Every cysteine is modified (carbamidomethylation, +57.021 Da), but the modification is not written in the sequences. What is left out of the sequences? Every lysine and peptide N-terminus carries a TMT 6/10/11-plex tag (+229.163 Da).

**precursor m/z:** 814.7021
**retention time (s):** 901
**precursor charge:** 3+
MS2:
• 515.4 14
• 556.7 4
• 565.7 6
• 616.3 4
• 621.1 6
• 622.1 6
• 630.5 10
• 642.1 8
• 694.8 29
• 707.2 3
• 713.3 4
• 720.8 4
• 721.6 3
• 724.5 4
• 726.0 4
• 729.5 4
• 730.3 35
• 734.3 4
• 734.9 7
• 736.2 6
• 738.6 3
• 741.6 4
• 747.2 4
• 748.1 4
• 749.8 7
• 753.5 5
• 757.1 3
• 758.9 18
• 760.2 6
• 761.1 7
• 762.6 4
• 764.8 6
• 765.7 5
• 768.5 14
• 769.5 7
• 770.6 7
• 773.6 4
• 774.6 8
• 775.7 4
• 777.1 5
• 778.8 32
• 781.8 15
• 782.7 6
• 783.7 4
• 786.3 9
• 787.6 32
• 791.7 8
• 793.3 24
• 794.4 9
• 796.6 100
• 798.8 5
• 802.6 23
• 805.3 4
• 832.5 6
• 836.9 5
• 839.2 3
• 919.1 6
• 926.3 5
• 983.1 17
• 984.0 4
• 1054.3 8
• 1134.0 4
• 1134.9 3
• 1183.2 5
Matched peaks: 515.4 -> b8++; 630.5 -> b10++; 642.1 -> b4; 694.8 -> b11++; 707.2 -> y13++; 730.3 -> b12++; 758.9 -> b13++; 764.8 -> y14++; 786.3 -> b6; 793.3 -> b14-H2O++; 802.6 -> b14++; 839.2 -> y7; 926.3 -> y8; 983.1 -> y9; 984.0 -> y9 iso1; 1054.3 -> y10; 1183.2 -> y11
Suggested sequence: STSHSGQDTEEAGSSM[Oxidation]STLER
Confidence in the match: 99%
Close rivals: none
Elemental formula: C92[13C]4H157N28[15N]O43S; Explained intensity: 35%; Bonds covered: 9 of 20; Source protein: Netrin receptor DCC (DCC, P43146); Residues the ladder does not order: S1-H4, S5-G6, T9-E10, S15-R21

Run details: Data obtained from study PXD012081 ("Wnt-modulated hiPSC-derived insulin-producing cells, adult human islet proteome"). Biological source: Homo sapiens. The digesting enzyme was trypsin. Data were collected with CID fragmentation on Orbitrap Fusion. Fragment masses are of low resolution, good to about 0.5 m/z.